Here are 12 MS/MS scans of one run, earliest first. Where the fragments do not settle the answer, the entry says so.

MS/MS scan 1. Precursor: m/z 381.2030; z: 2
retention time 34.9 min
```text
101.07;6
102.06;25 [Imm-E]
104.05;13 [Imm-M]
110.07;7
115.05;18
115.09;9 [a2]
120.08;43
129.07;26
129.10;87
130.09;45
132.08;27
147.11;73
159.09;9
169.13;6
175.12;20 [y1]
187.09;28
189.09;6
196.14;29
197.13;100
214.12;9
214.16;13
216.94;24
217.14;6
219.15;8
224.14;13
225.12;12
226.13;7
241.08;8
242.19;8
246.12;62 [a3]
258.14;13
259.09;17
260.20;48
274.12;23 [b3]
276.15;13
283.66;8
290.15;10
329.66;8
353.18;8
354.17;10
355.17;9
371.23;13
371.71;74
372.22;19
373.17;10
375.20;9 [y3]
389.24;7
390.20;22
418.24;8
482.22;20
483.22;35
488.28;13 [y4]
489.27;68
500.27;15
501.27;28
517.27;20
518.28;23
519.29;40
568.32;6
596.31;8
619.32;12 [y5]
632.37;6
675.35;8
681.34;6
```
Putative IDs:
1. AAMLAER | 90%
Molecular formula: C31H56N10O10S
Theoretical neutral mass: 760.3902 Da

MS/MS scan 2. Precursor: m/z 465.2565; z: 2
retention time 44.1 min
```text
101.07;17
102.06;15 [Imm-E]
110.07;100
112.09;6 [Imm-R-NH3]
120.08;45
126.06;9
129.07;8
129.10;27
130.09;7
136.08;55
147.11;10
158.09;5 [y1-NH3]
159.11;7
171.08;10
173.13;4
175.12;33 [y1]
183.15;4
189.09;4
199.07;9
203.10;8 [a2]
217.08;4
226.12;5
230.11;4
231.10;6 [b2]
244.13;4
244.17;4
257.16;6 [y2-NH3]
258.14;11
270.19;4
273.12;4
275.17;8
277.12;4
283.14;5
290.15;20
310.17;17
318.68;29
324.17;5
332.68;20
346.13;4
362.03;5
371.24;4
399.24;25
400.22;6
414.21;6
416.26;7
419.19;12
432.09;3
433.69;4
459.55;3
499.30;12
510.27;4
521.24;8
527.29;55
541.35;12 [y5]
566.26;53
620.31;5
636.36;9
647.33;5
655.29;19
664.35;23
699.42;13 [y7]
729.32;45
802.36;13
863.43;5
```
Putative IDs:
1. TEGTPGLVR | 90%
Molecular formula: C39H68N12O14
Theoretical neutral mass: 928.4978 Da
Apparently also in the isolation window: RIEQHYFEDR [z=3] - b2 (270.19), y2 (290.15), b3 (399.24), y3 (419.19), b4 (527.29), y4 (566.26), b5 (664.35), y5 (729.32)

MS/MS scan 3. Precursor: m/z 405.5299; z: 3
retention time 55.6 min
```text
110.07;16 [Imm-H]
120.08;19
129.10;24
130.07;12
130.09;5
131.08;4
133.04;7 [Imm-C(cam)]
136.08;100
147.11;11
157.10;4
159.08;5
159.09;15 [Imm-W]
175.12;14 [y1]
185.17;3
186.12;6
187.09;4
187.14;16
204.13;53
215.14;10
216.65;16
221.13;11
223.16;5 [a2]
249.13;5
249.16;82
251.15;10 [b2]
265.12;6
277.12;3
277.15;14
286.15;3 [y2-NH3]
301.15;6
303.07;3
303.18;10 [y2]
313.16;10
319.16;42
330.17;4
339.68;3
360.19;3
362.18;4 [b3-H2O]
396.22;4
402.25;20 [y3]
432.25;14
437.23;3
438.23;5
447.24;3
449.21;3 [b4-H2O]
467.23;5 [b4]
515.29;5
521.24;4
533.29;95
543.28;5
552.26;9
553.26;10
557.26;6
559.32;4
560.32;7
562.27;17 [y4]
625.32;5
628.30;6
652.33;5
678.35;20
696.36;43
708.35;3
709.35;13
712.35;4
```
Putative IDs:
1. HLESWC(cam)VQR | 90%
Molecular formula: C52H79N17O15S
Theoretical neutral mass: 1213.5662 Da
Apparently also in the isolation window: LYTLDGK [z=2] - y1 (147.11), y2 (204.13), b2 (277.15), y3 (319.16), y4 (432.25), y5 (533.29), y6 (696.36)

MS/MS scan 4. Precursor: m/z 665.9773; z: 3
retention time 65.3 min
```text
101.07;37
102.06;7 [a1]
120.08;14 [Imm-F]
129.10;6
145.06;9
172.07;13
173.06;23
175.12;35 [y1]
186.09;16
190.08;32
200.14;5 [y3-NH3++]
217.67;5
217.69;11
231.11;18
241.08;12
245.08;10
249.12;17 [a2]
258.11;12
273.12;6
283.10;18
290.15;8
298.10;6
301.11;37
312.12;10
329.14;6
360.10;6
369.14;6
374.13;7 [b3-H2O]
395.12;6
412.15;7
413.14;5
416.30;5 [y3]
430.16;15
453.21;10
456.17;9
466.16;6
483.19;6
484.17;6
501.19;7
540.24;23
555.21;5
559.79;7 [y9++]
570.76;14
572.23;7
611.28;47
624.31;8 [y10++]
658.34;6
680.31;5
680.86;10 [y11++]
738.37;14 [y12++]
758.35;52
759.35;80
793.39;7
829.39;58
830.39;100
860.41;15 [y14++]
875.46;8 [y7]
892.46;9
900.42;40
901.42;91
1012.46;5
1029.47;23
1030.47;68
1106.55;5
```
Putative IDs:
1. EFDEDLEDKTENDKIR | 90%
Molecular formula: C83H130N22O35
Theoretical neutral mass: 1994.9069 Da
Apparently also in the isolation window: DGQEAAFASYDR [z=2] - b2 (173.06), y2 (290.15), b3 (301.11), b4 (430.16), y3 (453.21), b5 (501.19), y4 (540.24), b6 (572.23), y5 (611.28), y6 (758.35), y7 (829.39), y8 (900.42), y9 (1029.47)

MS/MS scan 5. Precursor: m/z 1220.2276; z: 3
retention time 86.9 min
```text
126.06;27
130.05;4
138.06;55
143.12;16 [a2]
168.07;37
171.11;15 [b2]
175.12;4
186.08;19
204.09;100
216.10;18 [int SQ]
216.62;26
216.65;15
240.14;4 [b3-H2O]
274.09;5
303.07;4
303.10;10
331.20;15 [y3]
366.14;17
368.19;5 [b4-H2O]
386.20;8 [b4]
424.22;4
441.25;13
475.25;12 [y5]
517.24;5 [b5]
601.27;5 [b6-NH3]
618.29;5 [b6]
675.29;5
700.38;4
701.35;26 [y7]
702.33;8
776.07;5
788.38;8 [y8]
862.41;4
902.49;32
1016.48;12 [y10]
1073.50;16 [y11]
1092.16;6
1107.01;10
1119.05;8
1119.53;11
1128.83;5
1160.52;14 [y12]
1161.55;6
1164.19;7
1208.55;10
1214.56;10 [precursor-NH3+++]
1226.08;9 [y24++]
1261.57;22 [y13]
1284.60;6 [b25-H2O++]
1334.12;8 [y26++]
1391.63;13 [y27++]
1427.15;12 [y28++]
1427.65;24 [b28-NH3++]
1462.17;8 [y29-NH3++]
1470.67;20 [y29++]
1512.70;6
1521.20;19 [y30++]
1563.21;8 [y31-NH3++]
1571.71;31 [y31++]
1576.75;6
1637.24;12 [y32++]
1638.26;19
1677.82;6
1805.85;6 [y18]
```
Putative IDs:
1. GLSQMTTSADTDVDTSKDKTESVTSGPMSPEGSPSK | 99%
Molecular formula: C147H244N40O64S2
Theoretical neutral mass: 3657.6509 Da

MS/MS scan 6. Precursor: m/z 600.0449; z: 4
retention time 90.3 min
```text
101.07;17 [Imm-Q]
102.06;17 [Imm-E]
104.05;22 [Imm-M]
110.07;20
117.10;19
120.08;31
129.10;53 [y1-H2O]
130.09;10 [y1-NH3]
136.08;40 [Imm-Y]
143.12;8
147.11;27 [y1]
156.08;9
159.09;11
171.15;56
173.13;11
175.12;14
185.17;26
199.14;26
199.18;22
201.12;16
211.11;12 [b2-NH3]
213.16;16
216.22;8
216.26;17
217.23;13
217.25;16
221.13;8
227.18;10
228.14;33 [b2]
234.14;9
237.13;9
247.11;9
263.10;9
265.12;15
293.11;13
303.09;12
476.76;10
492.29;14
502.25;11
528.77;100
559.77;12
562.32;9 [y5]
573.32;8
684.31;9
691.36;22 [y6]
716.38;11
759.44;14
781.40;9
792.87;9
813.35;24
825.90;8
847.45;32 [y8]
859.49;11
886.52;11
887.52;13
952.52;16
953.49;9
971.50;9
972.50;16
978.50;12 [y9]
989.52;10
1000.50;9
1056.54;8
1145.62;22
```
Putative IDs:
1. VQYEEVAEKDDLMGVEDTAKK | 90%
Molecular formula: C102H165N25O39S
Theoretical neutral mass: 2396.1417 Da

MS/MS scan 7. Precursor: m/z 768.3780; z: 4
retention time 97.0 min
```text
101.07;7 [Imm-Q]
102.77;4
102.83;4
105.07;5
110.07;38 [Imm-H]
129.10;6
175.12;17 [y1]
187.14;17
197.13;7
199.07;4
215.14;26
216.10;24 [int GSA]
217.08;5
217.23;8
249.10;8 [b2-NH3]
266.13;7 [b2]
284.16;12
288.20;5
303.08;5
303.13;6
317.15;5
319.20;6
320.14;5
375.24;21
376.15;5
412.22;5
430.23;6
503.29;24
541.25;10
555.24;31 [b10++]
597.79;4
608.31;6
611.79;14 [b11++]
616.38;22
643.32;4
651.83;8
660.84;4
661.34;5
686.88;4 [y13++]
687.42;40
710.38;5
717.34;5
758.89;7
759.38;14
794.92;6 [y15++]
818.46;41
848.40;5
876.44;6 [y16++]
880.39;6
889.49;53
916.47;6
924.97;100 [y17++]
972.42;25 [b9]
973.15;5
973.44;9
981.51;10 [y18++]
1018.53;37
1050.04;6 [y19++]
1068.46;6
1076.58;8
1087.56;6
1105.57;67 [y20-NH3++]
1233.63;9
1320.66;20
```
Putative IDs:
1. HQEAYGSAQHLPYSEVVTSAPGTMTRPR | 90%
Molecular formula: C132H204N40O43S
Theoretical neutral mass: 3069.4727 Da

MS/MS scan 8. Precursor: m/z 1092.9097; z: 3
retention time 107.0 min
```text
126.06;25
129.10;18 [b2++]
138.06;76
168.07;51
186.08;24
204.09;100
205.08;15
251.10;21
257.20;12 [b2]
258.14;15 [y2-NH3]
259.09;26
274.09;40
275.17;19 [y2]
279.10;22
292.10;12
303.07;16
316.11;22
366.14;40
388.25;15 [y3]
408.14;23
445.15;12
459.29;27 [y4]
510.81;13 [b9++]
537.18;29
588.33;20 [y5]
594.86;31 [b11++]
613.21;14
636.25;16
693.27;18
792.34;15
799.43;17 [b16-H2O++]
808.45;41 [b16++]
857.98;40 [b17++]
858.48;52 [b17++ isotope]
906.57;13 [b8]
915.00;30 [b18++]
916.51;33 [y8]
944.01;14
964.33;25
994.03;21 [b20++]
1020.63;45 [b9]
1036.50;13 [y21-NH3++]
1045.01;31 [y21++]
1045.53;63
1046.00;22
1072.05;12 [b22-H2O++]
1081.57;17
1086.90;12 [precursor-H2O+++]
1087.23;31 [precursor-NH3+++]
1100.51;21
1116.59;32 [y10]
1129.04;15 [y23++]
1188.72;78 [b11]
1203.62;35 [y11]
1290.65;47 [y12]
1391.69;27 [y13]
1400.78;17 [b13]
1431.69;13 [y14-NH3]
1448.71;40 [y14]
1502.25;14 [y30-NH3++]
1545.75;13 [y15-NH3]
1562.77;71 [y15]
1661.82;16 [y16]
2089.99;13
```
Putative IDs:
1. KKPTPIQLNPAPDGSAVNGTSSAETNLEALQK | 99%
Molecular formula: C140H234N40O50
Theoretical neutral mass: 3275.6997 Da

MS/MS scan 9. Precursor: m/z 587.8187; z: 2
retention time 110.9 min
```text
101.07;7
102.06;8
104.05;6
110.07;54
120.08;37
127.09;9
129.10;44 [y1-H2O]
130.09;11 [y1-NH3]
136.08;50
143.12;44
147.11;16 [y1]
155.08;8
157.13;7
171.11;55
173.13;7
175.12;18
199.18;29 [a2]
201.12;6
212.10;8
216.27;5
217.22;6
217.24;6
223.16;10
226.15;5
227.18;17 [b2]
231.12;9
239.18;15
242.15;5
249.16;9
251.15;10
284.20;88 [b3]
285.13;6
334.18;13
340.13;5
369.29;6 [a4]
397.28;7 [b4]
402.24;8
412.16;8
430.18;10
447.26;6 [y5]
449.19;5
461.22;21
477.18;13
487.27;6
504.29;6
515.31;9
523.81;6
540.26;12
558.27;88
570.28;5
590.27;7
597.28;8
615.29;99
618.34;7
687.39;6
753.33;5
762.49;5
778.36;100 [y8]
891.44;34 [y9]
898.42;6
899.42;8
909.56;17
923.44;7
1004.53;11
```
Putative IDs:
1. ILGIC(cam)GNVGSGK | 90%
Molecular formula: C49H87N15O16S
Theoretical neutral mass: 1173.6176 Da

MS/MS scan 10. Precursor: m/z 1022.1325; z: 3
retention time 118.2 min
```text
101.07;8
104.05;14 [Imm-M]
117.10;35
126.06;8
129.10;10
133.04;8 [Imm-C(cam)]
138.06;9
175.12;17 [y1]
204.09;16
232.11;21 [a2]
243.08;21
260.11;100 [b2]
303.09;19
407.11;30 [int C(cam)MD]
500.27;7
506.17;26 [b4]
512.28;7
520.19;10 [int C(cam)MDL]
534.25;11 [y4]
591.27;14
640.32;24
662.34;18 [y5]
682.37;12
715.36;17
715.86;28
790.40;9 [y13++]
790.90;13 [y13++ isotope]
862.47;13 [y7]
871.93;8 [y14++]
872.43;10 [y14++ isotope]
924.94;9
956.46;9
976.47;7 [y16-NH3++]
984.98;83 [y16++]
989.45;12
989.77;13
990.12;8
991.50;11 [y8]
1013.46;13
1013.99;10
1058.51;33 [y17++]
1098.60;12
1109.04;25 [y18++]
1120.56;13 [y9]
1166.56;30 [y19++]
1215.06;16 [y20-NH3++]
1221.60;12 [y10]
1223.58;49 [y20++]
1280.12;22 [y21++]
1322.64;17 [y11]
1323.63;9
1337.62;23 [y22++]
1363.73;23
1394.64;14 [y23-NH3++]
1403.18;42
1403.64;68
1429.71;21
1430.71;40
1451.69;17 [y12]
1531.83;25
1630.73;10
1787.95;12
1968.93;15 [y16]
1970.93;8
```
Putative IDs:
1. VC(cam)MDLNDTFPEYKETTEESIKETER | 99%
Molecular formula: C129H202N32O50S2
Theoretical neutral mass: 3063.3689 Da

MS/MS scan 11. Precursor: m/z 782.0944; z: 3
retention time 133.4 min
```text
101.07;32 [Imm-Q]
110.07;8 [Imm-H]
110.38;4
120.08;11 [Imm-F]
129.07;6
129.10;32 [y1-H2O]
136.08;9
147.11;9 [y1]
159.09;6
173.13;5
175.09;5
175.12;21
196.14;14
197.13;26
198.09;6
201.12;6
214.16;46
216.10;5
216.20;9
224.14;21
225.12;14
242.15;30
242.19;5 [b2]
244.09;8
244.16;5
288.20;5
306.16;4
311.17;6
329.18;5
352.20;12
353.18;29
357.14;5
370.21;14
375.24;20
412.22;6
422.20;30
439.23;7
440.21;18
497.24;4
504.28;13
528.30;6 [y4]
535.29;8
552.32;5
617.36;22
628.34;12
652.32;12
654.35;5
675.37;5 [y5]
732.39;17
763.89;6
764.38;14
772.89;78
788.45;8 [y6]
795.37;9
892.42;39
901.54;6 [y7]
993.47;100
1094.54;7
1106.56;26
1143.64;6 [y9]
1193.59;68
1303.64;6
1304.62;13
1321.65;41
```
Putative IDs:
1. LKQTEITSATQNQLLFHMLK | 90%
Molecular formula: C104H174N28O31S
Theoretical neutral mass: 2343.2621 Da
Apparently also in the isolation window: QLQSLTC(cam)DLESLR [z=2] - y1 (175.12), b2 (242.15), y2 (288.20), y3 (375.24), y4 (504.28), y5 (617.36), y6 (732.39), y7 (892.42), y8 (993.47), y9 (1106.56), y10 (1193.59), y11 (1321.65)

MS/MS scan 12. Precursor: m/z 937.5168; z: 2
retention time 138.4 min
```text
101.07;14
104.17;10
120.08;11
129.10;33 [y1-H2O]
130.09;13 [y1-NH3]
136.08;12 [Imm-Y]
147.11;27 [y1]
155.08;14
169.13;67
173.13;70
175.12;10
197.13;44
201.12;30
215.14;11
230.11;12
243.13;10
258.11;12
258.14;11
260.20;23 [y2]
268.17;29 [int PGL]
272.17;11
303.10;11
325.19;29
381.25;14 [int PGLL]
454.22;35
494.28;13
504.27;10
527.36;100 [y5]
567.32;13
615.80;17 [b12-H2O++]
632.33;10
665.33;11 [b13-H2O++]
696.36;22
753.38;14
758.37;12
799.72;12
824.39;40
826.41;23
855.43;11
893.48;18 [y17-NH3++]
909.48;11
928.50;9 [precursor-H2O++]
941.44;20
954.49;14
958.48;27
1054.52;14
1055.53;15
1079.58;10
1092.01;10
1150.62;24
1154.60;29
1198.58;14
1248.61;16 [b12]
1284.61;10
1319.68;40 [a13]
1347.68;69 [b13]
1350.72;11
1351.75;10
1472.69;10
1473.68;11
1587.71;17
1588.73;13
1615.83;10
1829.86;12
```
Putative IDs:
1. ARPGEITGYMATVPGLLK | 60%
2. something unlisted | 40%
Apparently also in the isolation window: TVSAAAAEKEPVPVPVQEIEIDSTTELDGHQEVEK [z=4] - b2 (201.12), y4 (504.27), y5 (632.33), y7 (826.41), y8 (941.44), b10 (958.48), y9 (1054.52), b12 (1154.60), y11 (1284.61), y13 (1472.69), y14 (1587.71)

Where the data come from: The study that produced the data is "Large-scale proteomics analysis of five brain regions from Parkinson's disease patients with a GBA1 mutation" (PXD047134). Taxon: Homo sapiens. Recorded for this sample: material: brain tissue; clinical group: idiopathic Parkinson's disease. Digested with trypsin. Setup: Q Exactive HF, HCD.